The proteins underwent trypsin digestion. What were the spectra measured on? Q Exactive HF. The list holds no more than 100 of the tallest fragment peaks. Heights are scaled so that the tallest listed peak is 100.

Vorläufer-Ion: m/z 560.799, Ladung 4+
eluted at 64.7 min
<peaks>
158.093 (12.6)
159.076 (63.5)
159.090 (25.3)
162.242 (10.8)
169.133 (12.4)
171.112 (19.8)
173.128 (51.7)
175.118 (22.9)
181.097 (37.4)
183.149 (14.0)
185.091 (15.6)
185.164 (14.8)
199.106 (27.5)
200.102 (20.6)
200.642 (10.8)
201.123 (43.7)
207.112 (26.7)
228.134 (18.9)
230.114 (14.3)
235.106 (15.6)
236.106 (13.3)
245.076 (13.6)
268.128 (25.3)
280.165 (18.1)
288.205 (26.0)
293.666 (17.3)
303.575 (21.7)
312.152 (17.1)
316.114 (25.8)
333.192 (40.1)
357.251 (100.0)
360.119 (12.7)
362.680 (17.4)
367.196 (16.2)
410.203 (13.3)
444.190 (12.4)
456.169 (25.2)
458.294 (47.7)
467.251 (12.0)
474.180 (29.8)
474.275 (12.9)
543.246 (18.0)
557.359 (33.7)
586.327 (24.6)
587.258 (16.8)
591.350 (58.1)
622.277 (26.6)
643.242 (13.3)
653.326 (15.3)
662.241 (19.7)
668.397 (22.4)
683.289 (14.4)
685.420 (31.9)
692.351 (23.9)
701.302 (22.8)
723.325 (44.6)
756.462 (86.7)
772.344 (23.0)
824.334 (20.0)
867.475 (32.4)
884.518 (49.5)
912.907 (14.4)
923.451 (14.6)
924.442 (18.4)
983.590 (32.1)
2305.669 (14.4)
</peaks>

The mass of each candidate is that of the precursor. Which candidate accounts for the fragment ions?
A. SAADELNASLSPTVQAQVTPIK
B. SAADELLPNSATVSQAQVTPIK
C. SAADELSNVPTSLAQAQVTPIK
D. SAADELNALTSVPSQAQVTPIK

Candidate A.

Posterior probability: 0.99
Peaks accounted for: b2 159.076, b3 230.114, int(ADE) 316.114, y3 357.251, b5-H2O 456.169, y4 458.294, b5 474.180, y5 557.359, b6 587.258, y11^2 591.350, y6-NH3 668.397, b7-H2O 683.289, y6 685.420, b7 701.302, y7 756.462, b8 772.344, y8 884.518, y9 983.590